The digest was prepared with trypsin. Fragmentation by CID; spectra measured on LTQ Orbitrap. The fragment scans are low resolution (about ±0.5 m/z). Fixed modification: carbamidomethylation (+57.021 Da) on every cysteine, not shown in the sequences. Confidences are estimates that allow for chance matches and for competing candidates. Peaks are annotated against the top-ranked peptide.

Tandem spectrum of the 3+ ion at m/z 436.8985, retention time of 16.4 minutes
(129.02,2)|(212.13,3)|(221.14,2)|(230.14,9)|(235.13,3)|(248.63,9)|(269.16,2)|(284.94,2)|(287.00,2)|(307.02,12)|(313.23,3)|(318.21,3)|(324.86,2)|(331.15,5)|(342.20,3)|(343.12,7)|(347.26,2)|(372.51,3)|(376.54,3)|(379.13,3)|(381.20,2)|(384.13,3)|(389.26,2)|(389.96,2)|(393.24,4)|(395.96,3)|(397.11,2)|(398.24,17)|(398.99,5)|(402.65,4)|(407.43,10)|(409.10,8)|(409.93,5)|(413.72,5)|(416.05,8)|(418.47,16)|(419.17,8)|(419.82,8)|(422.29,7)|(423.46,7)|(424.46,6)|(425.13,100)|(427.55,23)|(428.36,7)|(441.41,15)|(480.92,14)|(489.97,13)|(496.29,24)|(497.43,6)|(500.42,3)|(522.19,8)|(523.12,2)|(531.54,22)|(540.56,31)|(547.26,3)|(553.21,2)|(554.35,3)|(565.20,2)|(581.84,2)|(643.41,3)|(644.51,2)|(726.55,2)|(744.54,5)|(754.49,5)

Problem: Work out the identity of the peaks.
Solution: 496.29 y4, 248.63 y4²⁺, 643.41 y5 +F, 744.54 y6 +T, 441.41 y7²⁺ +H, 489.97 y8²⁺ +P, 540.56 y9²⁺ +T, 230.14 b2 +TK, 331.15 b3 +T, 565.20 b5 +PH, 407.43 b7²⁺ +TF, 480.92 y8-H2O²⁺, 531.54 y9-H2O²⁺, 398.24 b7-H2O²⁺, 497.43 y4 iso1

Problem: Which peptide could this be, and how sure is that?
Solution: TKTPHTFPHSR (99%)

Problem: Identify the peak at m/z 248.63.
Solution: You are looking at y4²⁺ at m/z 248.63, which corresponds to the last 4 residues (PHSR), charge 2+.